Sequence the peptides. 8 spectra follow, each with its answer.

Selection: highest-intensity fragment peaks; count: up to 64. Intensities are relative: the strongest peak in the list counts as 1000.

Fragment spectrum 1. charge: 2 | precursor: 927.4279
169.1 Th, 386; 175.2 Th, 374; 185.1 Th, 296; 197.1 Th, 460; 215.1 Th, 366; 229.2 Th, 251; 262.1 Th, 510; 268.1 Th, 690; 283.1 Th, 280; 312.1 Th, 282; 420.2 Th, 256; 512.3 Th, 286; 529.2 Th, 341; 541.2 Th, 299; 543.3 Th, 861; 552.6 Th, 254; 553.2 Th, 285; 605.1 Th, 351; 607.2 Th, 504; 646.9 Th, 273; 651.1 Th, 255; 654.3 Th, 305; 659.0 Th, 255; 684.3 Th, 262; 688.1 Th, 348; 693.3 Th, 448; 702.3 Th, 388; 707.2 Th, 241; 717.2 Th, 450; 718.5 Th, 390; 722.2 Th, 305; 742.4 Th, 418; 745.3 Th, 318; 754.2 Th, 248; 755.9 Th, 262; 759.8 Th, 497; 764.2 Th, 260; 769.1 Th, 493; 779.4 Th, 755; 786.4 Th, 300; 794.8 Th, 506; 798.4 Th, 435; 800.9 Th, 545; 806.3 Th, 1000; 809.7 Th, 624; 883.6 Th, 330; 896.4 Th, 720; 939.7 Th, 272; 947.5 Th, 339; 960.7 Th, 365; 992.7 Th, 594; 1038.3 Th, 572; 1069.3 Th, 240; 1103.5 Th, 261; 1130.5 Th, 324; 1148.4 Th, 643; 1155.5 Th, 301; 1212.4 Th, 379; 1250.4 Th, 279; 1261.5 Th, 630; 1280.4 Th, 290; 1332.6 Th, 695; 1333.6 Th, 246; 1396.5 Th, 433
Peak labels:
175.2: y1 +R
607.2: y5
722.2: y6 +D
779.4: y7 +G
1155.5: y10 +DFN
1212.4: y11 +G
1396.5: y13 +AL
262.1: b2 +FN
529.2: b5 +PVA
420.2: y3-NH3
512.3: b5-NH3
Possible peptides:
  FNPVALGDFNGDGLM[Oxidation]DR - 90%
Precursor error: -0.1 ppm
Share of listed intensity explained: 17%
Source protein: Hemolysin-type calcium-binding region (Tery_1450, Q115T4)
Observed mass: 1852.841 Da

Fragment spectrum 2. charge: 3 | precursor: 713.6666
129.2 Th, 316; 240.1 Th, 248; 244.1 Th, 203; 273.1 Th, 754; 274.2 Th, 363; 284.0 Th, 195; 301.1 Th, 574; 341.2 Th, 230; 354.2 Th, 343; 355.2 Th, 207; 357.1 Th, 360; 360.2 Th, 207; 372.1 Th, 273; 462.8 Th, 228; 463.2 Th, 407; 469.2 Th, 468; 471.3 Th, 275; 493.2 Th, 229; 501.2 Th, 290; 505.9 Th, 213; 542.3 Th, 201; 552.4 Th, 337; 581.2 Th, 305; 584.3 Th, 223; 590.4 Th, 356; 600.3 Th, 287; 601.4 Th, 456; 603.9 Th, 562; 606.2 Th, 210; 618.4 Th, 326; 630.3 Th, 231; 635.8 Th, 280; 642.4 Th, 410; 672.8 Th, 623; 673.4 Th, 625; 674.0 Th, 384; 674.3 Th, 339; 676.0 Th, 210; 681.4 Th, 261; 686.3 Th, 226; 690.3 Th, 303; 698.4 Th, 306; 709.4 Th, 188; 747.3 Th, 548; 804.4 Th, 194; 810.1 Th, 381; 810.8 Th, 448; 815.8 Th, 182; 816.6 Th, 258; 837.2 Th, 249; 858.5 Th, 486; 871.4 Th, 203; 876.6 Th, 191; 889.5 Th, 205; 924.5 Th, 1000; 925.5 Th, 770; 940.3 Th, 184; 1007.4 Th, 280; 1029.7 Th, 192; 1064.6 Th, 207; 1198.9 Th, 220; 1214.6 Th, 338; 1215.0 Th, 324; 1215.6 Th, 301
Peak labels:
244.1: y2 +PK
600.3: y5 +NNQ
924.5: y8 +PIN
462.8: y8^2
301.1: b2 +NW
501.2: b4 +AE
871.4: b7 +QNQ
129.2: y1-H2O
284.0: b2-NH3
273.1: a2
354.2: y3-H2O or b3-H2O
372.1: y3 or b3
Possible peptides:
  NWAEQNQDQTPINNNQPK - 90%
Precursor error: +0.1 ppm
Share of listed intensity explained: 22%
Source protein: Leucine--tRNA ligase (leuS, Q114V5)
Observed mass: 2137.978 Da

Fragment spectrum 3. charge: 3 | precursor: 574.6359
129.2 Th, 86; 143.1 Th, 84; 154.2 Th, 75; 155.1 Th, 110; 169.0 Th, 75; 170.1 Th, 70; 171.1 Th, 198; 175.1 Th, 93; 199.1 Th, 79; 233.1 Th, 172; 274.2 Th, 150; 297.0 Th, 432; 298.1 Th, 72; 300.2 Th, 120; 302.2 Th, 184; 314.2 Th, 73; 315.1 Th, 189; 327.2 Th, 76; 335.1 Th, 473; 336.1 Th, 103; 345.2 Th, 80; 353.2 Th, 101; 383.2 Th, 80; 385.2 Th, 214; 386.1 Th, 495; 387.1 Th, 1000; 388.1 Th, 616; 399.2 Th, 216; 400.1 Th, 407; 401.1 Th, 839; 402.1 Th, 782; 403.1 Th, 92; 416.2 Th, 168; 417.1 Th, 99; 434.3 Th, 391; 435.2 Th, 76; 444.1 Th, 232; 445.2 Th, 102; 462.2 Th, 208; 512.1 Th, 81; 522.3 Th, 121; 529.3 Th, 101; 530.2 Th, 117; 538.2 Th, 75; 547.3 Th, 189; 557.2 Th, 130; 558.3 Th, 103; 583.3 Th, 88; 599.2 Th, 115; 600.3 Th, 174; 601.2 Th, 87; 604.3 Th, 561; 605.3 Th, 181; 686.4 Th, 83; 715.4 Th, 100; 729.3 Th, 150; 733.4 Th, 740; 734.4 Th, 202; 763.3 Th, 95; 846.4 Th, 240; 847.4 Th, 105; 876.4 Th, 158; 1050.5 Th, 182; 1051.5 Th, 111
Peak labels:
335.1: y3 +GMK
434.3: y4 +V
547.3: y5 +I
274.2: y5^2
604.3: y6 +G
733.4: y7 +E
846.4: y8 +I
1050.5: y10 +GF
315.1: b3 +EGQ
462.2: b4 +F
729.3: b7 +IPG
876.4: b8 +F
416.2: y4-H2O
529.3: y5-H2O
169.0: b2-H2O
297.0: b3-H2O
444.1: b4-H2O
557.2: b5-H2O
435.2: y4 M+1
605.3: y6 M+1
734.4: y7 M+1
847.4: y8 M+1
1051.5: y10 M+1
Possible peptides:
  EGQFIPGFIEGIVGMK - 99%
Precursor error: +0.0 ppm
Share of listed intensity explained: 41%
Source protein: Trigger factor (tig, Q118P4)
Observed mass: 1720.886 Da

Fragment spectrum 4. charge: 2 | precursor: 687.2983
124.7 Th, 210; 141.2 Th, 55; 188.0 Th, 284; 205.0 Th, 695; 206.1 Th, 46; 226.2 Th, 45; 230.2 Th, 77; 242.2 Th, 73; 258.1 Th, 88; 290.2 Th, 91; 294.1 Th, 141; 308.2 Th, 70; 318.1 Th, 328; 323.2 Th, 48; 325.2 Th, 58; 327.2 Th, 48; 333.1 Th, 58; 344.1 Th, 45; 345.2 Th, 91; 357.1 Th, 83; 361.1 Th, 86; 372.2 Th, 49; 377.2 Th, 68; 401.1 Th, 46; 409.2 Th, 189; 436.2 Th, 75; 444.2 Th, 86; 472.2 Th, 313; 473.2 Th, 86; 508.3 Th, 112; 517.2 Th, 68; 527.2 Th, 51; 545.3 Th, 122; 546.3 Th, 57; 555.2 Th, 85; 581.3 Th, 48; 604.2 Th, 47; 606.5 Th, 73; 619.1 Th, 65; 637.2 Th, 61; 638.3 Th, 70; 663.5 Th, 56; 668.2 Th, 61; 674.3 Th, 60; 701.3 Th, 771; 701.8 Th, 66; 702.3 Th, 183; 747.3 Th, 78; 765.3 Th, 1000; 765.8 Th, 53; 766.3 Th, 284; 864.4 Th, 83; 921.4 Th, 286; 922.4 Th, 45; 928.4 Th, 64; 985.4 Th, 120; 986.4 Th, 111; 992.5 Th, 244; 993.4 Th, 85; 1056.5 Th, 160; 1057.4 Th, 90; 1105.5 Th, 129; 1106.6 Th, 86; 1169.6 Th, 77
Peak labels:
294.1: y2 +M[Oxidation]K
409.2: y3 +D
508.3: y4 +V
668.2: y5 +C[Carbamidomethyl]
765.3: y6 +P
928.4: y7 +Y
985.4: y8 +G
1056.5: y9 +A
1169.6: y10 +L
205.0: b2 +GM[Oxidation]
318.1: b3 +L
747.3: y6-H2O
290.2: a3
361.1: a4
581.3: a6
1057.4: y9 M+1
Possible peptides:
  GM[Oxidation]LAGYPC[Carbamidomethyl]VDM[Oxidation]K - 99%
Precursor error: -0.4 ppm
Share of listed intensity explained: 38%
Source protein: Elongation factor G 2 (fusA2, Q10W80)
Observed mass: 1372.582 Da

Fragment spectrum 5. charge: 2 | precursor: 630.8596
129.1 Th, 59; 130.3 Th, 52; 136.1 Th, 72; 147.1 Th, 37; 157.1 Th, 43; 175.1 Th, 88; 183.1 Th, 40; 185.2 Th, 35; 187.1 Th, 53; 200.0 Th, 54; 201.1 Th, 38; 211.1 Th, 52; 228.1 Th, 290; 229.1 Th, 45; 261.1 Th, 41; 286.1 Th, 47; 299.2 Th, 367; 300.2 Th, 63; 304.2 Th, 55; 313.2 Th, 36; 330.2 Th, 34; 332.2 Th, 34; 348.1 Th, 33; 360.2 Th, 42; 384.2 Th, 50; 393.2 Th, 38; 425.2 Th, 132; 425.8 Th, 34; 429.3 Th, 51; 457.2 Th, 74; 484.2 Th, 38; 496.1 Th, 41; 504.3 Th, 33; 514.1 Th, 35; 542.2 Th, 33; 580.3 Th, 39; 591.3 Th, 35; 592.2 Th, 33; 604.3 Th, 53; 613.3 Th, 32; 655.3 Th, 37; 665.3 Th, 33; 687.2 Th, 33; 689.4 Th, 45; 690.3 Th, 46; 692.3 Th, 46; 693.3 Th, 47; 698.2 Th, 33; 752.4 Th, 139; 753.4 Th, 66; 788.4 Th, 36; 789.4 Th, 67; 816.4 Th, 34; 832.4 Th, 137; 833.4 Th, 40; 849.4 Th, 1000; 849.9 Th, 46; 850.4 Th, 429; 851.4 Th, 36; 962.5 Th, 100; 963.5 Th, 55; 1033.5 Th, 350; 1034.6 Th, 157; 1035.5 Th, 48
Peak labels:
175.1: y1 +R
393.2: y3 +FA
655.3: y5 +YV
752.4: y6 +P
849.4: y7 +P
425.2: y7^2
962.5: y8 +L
1033.5: y9 +A
228.1: b2 +VQ
299.2: b3 +A
157.1: y1-H2O
832.4: y7-NH3
211.1: b2-NH3
200.0: a2
384.2: a4
136.1: immonium Y
753.4: y6 M+1
833.4: y7-NH3 M+1
963.5: y8 M+1
1034.6: y9 M+1
Possible peptides:
  VQALPPYVFAR - 99%
Precursor error: +1.6 ppm
Share of listed intensity explained: 59%
Source protein: Aminotransferase (Tery_1023, Q117C5)
Observed mass: 1259.705 Da

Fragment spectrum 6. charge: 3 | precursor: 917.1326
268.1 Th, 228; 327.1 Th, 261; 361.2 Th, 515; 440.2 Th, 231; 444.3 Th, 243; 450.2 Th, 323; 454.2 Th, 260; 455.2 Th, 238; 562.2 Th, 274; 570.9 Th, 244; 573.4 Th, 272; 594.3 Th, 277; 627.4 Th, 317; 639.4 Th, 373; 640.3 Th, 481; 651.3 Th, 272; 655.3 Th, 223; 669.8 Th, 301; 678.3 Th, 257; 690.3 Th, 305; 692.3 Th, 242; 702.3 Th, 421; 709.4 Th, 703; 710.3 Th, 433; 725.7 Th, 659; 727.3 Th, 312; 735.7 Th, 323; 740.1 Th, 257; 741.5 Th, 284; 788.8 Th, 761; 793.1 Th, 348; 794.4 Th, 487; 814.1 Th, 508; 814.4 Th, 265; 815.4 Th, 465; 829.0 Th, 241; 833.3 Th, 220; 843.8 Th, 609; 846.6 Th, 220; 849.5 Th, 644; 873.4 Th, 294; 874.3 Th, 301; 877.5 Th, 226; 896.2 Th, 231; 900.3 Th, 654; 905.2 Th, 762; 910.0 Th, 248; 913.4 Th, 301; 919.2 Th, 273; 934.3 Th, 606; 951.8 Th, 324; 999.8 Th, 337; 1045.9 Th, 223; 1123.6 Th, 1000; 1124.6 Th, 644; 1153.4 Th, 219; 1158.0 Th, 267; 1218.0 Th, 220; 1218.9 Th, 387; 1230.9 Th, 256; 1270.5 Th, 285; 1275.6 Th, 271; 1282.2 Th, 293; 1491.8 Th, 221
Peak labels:
640.3: y7
727.3: y8 +S
814.4: y9 +S
913.4: y10 +V
1123.6: y12 +PI
562.2: y12^2
1491.8: y16
655.3: b6
678.3: b13^2
814.1: b16^2 +VAT
919.2: b18^2 +PI
454.2: y5-H2O
910.0: b18-H2O^2
1124.6: y12 M+1
Possible peptides:
  EEPPTTTNTVSTPVATPIVSSPAPNGGK - 90%
Precursor error: -2.1 ppm
Share of listed intensity explained: 23%
Source protein: FHA domain containing protein (Tery_0534, Q118T8)
Observed mass: 2748.376 Da

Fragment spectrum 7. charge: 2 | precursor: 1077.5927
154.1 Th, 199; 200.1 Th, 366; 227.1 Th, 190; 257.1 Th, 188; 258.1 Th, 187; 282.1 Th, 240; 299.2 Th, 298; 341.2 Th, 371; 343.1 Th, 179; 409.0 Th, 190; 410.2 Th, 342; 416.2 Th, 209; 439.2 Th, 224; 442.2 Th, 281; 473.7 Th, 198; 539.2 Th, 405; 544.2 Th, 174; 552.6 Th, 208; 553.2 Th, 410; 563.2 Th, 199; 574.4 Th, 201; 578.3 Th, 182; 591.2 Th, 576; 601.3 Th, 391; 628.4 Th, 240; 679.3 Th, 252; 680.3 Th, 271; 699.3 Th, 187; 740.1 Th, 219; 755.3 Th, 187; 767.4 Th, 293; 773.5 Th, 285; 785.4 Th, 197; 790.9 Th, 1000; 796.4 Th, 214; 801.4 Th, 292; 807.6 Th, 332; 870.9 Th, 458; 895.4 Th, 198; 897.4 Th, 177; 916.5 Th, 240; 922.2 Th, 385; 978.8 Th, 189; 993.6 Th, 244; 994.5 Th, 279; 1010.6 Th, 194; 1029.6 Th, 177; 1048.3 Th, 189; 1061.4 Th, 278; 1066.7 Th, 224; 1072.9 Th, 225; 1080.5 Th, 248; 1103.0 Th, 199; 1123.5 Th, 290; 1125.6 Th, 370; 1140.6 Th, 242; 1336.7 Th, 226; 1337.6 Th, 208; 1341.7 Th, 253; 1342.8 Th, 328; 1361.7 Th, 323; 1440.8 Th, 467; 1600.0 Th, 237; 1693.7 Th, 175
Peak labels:
601.3: y5
801.4: y7 +TV
1029.6: y9 +DL
1341.7: y12 +ALQ
1440.8: y13 +V
299.2: b3 +QVA
1125.6: b11
1140.6: y10-NH3
282.1: b3-NH3
410.2: b4-NH3
539.2: b5-NH3
796.4: b8-NH3
1336.7: b13-NH3
200.1: a2
785.4: a8
1337.6: b13-NH3 M+1
Possible peptides:
  QVAQESAVALQDLTVQQVVK - 90%
Precursor error: +0.8 ppm
Share of listed intensity explained: 27%
Source protein: Uncharacterized protein (Tery_4353, Q10WM9)
Observed mass: 2153.171 Da

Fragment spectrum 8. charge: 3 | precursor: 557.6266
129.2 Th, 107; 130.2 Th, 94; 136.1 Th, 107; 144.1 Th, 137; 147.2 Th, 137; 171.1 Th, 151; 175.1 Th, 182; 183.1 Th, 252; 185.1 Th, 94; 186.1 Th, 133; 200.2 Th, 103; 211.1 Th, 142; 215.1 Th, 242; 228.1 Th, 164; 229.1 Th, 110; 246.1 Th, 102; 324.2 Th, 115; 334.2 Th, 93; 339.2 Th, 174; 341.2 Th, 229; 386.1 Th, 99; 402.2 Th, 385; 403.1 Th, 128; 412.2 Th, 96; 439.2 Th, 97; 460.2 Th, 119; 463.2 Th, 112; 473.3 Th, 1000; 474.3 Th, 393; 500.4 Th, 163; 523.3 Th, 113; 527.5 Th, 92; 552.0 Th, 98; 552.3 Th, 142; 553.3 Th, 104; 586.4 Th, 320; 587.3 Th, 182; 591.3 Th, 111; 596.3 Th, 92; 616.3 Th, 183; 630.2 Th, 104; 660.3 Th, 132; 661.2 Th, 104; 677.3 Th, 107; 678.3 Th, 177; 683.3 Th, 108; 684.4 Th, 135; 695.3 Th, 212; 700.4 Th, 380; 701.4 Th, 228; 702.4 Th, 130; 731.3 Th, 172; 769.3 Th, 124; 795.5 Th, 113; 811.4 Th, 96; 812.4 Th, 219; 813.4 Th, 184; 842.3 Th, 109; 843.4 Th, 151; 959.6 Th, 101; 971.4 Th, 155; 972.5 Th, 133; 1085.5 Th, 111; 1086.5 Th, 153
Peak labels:
175.1: y1 +R
402.2: y3 +NI
473.3: y4 +A
586.4: y5 +L
700.4: y6 +N
695.3: b6
842.3: b7 +F
971.4: b8 +E
1085.5: b9 +N
812.4: y7-NH3
677.3: b6-H2O
678.3: b6-NH3
523.3: a4 or y9-H2O^2
683.3: y6-NH3 or b12-H2O^2
403.1: y3 M+1
474.3: y4 M+1
701.4: y6 M+1
Possible peptides:
  KFFQGSFENLANIR - 99%
Precursor error: +0.2 ppm
Share of listed intensity explained: 41%
Source protein: Indole-3-glycerol phosphate synthase (trpC, Q10ZM7)
Observed mass: 1669.858 Da

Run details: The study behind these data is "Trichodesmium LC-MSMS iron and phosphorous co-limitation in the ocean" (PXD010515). Sample origin: Trichodesmium erythraeum IMS101. Proteolytic enzyme: trypsin. Instrument for these spectra: Orbitrap Fusion. Fragment tolerance: 0.5 m/z.